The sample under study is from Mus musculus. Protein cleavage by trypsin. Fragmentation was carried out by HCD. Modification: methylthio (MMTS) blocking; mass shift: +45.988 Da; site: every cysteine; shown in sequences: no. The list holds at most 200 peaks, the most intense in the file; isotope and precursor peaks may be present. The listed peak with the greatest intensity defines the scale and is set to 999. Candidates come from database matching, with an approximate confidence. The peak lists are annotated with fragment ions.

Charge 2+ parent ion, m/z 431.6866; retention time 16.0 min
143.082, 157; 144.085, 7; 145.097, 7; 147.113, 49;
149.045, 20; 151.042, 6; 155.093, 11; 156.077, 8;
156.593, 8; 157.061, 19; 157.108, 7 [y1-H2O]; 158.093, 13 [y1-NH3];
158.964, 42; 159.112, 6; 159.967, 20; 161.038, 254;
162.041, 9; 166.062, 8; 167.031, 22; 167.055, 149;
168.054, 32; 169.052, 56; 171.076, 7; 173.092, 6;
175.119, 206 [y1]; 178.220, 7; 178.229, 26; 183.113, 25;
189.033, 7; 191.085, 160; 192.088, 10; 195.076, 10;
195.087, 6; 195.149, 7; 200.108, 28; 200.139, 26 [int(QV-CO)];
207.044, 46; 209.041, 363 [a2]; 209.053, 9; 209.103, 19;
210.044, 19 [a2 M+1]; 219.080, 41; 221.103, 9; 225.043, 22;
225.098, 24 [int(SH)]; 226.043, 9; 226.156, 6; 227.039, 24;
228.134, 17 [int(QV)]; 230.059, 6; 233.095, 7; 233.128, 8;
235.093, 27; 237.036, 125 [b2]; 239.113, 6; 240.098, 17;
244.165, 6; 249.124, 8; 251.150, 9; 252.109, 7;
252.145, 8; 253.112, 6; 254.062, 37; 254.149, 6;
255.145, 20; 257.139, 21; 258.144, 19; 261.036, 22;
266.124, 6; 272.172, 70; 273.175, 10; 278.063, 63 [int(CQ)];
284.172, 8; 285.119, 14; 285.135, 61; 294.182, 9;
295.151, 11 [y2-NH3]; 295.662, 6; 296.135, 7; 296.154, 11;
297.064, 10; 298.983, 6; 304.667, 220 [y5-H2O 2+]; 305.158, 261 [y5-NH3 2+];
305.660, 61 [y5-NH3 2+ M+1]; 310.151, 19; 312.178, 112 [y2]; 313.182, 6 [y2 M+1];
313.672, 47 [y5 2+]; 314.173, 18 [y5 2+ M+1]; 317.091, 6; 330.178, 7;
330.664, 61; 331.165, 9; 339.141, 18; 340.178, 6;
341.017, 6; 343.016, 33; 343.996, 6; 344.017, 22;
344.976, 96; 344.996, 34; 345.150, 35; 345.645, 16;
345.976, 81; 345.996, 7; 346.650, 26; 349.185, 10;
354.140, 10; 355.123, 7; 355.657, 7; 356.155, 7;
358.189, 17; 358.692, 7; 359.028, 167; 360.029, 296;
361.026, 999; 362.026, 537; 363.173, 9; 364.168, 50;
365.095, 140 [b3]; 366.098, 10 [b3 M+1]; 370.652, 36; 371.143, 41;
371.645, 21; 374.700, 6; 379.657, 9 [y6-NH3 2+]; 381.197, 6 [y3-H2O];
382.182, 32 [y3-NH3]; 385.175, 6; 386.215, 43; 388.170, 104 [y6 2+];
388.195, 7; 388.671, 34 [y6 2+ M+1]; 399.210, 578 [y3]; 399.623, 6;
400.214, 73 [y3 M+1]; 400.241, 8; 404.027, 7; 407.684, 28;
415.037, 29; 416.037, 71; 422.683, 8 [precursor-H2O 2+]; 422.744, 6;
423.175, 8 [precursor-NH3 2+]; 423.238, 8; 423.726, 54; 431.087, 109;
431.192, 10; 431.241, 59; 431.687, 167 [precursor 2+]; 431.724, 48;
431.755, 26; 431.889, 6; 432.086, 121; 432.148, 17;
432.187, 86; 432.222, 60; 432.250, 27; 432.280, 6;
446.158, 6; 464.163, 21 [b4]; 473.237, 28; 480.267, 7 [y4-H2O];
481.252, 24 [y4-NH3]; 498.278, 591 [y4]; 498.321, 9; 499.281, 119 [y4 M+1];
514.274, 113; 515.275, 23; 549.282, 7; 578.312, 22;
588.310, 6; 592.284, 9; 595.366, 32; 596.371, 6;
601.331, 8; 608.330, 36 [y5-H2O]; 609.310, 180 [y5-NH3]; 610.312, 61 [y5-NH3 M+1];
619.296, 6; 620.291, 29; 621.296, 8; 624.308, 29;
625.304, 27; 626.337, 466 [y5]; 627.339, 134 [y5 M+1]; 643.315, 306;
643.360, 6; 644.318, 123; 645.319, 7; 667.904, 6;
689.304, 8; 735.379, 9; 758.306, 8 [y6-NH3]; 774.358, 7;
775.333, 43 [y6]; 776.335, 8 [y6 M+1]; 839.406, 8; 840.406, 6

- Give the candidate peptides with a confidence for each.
  SCQVSHR
Match probability: 99%

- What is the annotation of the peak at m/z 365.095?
  The peak at m/z 365.095 is b3: the first 3 residues (SCQ), charge 1+.